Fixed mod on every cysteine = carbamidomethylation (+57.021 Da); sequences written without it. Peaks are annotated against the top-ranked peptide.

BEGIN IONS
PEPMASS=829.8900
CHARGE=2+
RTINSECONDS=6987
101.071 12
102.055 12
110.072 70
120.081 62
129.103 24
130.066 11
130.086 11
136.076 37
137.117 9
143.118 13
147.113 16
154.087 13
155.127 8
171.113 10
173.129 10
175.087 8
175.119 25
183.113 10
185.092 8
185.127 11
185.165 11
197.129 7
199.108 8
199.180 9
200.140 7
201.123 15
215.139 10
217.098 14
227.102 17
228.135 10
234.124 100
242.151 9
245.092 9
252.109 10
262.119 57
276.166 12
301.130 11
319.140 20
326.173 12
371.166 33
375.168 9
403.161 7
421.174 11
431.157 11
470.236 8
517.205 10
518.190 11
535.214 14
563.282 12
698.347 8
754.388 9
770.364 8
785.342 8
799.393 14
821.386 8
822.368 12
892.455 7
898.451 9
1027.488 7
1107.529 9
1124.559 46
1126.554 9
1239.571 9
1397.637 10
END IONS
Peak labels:
mz,ion
371.166,y3+
470.236,y4+
698.347,y6+
799.393,y7+
898.451,y8+
1124.559,y10+
1239.571,y11+
1397.637,y13+
262.119,b2+
319.140,b3+
535.214,b5+
770.364,b14++
102.055,y1-H2O+
1107.529,y10-NH3+
245.092,b2-NH3+
301.130,b3-H2O+
403.161,b4-NH3+
517.205,b5-H2O+
518.190,b5-NH3+
234.124,a2+
173.129,internal VT-CO
183.113,internal VT-H2O
199.108,internal PE-CO
201.123,internal VT
227.102,internal PE
252.109,internal HN
326.173,internal PEV
421.174,internal FGTD
110.072,Imm-H
120.081,Imm-F
Proposed sequence: NFGTDPEVTDLVHNT
Est. probability: 0.99
Could also be: -
Mods: none
Molecular formula: C71H107N19O27
Calculated monoisotopic mass: 1657.7584 Da
Intensity explained: 61%
Species: Homo sapiens
Precursor neutral mass: 1657.765 Da
Order not shown by the fragments: N1-F2, P6-E7, D10-L11, H13-N14

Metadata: The sample under study is from Homo sapiens. Experimental condition: material: prostate tissue, formalin-fixed paraffin-embedded; method: Super-SILAC spike-in standard, SAX fractionation, Q Exactive; extract: whole cell protein extract, FASP digest. The method of fragmentation was HCD.